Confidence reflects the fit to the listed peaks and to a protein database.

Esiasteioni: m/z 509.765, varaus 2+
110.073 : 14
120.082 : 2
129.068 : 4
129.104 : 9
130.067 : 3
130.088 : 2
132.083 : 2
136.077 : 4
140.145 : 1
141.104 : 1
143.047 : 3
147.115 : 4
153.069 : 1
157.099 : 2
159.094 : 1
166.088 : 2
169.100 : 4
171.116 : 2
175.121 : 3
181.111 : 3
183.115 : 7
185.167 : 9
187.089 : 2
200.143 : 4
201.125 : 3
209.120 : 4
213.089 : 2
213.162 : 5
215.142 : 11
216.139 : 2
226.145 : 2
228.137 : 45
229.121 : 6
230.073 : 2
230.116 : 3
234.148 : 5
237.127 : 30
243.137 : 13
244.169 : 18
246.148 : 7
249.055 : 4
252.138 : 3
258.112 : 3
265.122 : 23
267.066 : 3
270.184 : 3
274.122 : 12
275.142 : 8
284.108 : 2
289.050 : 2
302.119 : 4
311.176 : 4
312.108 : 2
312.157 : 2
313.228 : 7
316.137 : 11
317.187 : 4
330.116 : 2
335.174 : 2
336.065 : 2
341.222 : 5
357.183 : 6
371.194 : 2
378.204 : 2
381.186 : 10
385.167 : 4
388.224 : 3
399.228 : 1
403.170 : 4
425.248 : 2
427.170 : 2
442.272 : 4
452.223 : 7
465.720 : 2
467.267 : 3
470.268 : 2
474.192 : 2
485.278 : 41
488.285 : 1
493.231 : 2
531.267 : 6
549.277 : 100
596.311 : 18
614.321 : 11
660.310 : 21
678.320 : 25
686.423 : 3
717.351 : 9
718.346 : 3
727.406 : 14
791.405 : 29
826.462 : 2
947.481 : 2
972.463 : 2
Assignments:
147.115 → y1
234.148 → y2
381.186 → y3
452.223 → y4
549.277 → y5
275.142 → y5++
678.320 → y6
791.405 → y7
129.068 → b2
228.137 → b3
341.222 → b4
470.268 → b5
129.104 → y1-H2O
130.088 → y1-NH3
216.139 → y2-H2O
317.187 → y3-CH4SO
388.224 → y4-CH4SO
485.278 → y5-CH4SO
531.267 → y5-H2O
614.321 → y6-CH4SO
660.310 → y6-H2O
727.406 → y7-CH4SO
200.143 → a3
313.228 → a4
442.272 → a5
270.184 → GVL internal
316.137 → PAM[Oxidation] internal
399.228 → GVLE internal
403.170 → PAM[Oxidation]S internal
Best match: AGVLEPAM[Oxidation]SK
Conf.: 0.99
Theoretical neutral mass: 1017.5165 Da | Explained intensity: 56% | Backbone bonds with an ion: 8 of 9 | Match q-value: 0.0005

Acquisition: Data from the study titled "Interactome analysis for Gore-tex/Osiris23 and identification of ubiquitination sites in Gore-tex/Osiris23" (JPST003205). Organism of origin: Drosophila melanogaster. Sample conditions: strain: Schneider 2 (S2) cells; material: cultured cells; medium: Sf-900II serum-free medium. Digestion enzyme: trypsin.